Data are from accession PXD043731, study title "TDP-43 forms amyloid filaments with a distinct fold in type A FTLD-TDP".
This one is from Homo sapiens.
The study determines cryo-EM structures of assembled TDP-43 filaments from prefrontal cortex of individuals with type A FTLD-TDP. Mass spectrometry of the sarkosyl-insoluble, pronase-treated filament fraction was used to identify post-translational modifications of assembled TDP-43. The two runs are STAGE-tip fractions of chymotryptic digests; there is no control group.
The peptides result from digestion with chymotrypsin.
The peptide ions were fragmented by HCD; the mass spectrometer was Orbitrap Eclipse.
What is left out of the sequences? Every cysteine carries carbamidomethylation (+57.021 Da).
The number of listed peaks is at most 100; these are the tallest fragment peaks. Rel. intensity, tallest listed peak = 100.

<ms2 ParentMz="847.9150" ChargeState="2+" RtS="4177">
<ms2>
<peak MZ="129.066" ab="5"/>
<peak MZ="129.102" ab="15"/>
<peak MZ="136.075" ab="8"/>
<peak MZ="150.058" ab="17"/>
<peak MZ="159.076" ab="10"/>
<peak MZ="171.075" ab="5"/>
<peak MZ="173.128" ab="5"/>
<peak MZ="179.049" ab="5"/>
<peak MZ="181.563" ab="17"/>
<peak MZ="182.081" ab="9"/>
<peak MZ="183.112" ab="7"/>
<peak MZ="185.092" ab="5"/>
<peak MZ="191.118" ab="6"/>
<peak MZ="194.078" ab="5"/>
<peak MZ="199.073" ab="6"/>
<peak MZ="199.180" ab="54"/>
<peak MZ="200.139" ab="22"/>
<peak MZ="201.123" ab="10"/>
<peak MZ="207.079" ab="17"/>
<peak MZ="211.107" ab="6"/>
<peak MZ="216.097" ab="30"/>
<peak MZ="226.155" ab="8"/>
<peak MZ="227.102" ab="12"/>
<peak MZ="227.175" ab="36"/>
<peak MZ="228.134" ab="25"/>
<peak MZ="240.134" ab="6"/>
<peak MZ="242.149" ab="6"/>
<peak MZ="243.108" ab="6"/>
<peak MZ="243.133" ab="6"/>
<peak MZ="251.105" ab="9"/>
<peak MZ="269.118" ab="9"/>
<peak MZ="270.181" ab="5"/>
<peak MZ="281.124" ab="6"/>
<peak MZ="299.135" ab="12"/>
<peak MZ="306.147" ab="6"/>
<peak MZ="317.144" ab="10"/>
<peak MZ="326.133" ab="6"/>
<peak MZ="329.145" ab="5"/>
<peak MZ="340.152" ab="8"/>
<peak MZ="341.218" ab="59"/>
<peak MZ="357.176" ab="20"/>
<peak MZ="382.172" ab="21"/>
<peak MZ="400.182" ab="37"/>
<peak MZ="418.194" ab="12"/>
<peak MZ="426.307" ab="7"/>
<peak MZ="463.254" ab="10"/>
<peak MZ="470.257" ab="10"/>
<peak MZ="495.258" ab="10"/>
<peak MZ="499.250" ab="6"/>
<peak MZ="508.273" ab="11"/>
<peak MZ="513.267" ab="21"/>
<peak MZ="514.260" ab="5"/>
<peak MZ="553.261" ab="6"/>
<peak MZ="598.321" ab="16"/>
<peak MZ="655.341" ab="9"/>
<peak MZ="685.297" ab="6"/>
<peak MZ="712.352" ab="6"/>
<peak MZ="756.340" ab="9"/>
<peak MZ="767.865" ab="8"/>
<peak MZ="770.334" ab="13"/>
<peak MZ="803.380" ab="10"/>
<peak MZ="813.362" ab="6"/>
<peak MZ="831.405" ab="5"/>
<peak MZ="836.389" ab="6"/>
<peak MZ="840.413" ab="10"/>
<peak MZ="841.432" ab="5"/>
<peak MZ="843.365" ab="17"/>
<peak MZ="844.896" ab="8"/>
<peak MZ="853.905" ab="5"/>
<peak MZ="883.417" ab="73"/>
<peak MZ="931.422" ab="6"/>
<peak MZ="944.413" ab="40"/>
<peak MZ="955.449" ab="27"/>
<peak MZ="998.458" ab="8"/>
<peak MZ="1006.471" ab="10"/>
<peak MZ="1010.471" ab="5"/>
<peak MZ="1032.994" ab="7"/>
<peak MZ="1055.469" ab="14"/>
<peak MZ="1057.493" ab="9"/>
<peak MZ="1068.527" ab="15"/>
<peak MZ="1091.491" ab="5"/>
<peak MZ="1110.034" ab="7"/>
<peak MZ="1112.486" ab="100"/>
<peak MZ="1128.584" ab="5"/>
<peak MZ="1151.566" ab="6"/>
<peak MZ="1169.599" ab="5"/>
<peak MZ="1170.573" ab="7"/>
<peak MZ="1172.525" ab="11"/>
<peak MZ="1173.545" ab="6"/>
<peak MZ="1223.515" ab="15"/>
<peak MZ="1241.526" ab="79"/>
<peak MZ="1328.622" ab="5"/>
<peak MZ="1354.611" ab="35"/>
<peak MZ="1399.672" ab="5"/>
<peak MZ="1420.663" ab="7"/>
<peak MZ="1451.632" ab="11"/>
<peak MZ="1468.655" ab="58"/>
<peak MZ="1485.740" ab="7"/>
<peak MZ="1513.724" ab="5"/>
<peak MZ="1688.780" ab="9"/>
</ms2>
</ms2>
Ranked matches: {"LINLEGGDIREESSY": "confident, 99%"}
Modified residues: none
Elemental formula: C72H115N19O28
Calculated monoisotopic mass: 1693.8159 Da
Bonds covered: 8 of 14
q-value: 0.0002
From protein: Isoleucine--tRNA ligase, mitochondrial (IARS2, Q9NSE4)
Species: Homo sapiens
Residues the ladder does not order: G7-D8, R10-S14
Peak labels: 182.08 = y(1) | 770.33 = y(6) | 883.42 = y(7) | 1055.47 = y(9) | 1112.49 = y(10) | 1241.53 = y(11) | 1354.61 = y(12) | 1468.66 = y(13) | 227.18 = b(2) | 341.22 = b(3) | 251.11 = y(2)-H2O | 1223.52 = y(11)-H2O | 1451.63 = y(13)-NH3 | 199.18 = a(2) | 200.14 = int(IN-CO) | 228.13 = int(IN) | 243.13 = int(LE) | 357.18 = int(NLE) | 470.26 = int(INLE) | 514.26 = int(DIRE) | 136.08 = imm(Y)